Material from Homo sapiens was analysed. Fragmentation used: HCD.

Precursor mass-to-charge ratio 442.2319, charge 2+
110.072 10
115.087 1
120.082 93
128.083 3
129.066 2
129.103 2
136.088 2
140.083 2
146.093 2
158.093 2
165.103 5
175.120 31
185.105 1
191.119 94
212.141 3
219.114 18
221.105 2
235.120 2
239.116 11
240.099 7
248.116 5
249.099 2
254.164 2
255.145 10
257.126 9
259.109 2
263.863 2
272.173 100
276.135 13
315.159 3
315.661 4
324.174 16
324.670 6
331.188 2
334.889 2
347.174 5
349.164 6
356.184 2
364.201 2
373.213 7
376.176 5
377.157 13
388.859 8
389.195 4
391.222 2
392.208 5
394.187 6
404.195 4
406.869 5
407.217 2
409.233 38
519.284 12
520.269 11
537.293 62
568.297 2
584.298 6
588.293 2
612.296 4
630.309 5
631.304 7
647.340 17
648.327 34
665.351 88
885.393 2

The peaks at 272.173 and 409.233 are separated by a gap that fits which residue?
The residue matching the gap of 137.060 is histidine (H), residue mass 137.059.

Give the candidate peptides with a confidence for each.
AFQQHPR
ID confidence: 0.99

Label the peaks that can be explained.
{"272.173": "y2+", "191.119": "a2+", "120.082": "imm F", "665.351": "y5+", "537.293": "y4+", "409.233": "y3+", "648.327": "y5-NH3+", "175.120": "y1+", "219.114": "b2+", "276.135": "FQ internal", "519.284": "y4-H2O+", "520.269": "y4-NH3+", "110.072": "imm H", "255.145": "y2-NH3+", "257.126": "QQ internal", "584.298": "a5+", "324.670": "y5-NH3++", "394.187": "QQH internal", "347.174": "b3+", "392.208": "y3-NH3+", "612.296": "b5+", "404.195": "FQQ internal", "235.120": "HP internal", "254.164": "y2-H2O+", "391.222": "y3-H2O+", "158.093": "y1-NH3+"}

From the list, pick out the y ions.
y1, y2, y3, y4 and y5.

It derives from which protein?
Glucosamine-6-phosphate deaminase 1 (GNPDA1, P46926), residues 228 to 234 (other genes whose proteins hold it: 1).